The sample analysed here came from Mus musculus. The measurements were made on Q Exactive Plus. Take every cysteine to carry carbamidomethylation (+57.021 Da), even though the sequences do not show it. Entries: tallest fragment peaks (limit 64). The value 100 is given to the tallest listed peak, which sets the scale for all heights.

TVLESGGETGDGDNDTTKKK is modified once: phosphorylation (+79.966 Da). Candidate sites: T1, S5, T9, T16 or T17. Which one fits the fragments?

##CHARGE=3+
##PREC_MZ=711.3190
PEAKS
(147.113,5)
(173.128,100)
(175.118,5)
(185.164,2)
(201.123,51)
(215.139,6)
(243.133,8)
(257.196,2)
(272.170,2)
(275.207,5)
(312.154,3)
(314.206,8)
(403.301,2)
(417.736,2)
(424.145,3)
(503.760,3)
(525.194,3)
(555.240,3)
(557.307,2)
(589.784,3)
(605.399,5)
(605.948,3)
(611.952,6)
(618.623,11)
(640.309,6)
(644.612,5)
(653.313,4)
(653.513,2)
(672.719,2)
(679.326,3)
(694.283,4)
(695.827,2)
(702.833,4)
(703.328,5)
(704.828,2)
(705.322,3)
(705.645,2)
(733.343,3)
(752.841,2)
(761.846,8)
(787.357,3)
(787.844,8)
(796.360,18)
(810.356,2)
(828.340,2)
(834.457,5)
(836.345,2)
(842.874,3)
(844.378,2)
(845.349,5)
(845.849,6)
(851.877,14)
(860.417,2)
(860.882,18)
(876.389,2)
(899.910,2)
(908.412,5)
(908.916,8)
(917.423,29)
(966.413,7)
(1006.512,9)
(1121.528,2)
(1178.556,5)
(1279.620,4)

The assignment to S5 agrees with b2 at 201.123, b3 at 314.206 and y18^2+ at 966.413, while the assignment to T1 does not. Checked against y12^2+ at 640.309, y15^2+ at 761.846 and y12 at 1279.620: S5 fits, no fit for T9. Placement on S5 fits y12^2+ at 640.309, y15^2+ at 761.846 and y9 at 1006.512; placement on T16 does not. S5 is the modified position, so the peptide reads TVLES[+79.9663]GGETGDGDNDTTKKK.

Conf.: 0.99
Peak identities:
ion	m/z
y1	147.113
a2	173.128
b2	201.123
internal LE-CO	215.139
internal LE	243.133
y2-H2O	257.196
y2	275.207
b3	314.206
y3	403.301
y7^2+	417.736
y9^2+	503.760
y11^2+	589.784
y5	605.399
y12^2+	640.309
y18^3+	644.612
y13-H2O^2+	695.827
y13^2+	704.828
y13^2+ isotope	705.322
precursor-NH3^3+	705.645
y14^2+	733.343
y15-H2O^2+	752.841
y15^2+	761.846
y16-H3PO4^2+	796.360
y7	834.457
y16-H2O^2+	836.345
y16^2+	845.349
y16^2+ isotope	845.849
y17-H3PO4^2+	860.882
y18-H3PO4^2+	917.423
y18^2+	966.413
y9	1006.512
y10	1121.528
y11	1178.556
y12	1279.620